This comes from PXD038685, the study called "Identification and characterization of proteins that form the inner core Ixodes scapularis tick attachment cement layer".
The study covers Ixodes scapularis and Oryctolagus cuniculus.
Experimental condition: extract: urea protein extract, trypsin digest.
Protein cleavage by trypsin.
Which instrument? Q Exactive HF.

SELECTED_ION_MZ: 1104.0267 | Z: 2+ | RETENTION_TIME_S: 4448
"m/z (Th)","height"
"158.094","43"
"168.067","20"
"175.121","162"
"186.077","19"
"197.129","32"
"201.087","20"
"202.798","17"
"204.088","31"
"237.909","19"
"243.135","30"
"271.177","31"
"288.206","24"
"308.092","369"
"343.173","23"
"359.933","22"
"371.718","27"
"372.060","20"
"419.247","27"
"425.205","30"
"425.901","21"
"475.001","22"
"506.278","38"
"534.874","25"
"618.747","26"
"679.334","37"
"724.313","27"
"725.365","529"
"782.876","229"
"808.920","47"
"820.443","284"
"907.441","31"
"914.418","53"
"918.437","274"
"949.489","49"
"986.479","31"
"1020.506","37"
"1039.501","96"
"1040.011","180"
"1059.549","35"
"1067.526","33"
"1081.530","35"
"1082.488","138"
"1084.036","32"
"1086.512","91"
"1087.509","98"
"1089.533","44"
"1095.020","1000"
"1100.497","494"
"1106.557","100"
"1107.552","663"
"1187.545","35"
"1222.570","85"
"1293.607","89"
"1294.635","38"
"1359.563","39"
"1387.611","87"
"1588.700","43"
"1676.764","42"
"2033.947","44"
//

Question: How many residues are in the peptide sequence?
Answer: The peptide has 20 residues.

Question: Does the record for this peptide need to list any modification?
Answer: No, none.

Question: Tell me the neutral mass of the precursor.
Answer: It is 2206.039 Da, since (m/z − 1.00728) × 2 gives that value.

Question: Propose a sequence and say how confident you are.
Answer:
1. ELEAAEDRADSAESNLSMIR [99%]

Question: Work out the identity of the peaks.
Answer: 158.094 [y1-17] | 175.121 [y1] | 201.087 [EA internal] | 243.135 [b2] | 271.177 [y2-17] | 288.206 [y2] | 343.173 [DRA internal] | 419.247 [y3] | 425.205 [b4-18] | 506.278 [y4] | 725.365 [y13^2] | 782.876 [y14^2] | 820.443 [y7] | 914.418 [b8] | 918.437 [y17^2] | 949.489 [y8] | 1020.506 [y9] | 1039.501 [y19^2] | 1040.011 [y19^2 M+1] | 1082.488 [b10-18] | 1089.533 [y10-18] | 1095.020 [precursor-18^2] | 1100.497 [b10] | 1107.552 [y10] | 1187.545 [b11] | 1222.570 [y11] | 1293.607 [y12] | 1387.611 [b13] | 1588.700 [b15] | 1676.764 [y15-17]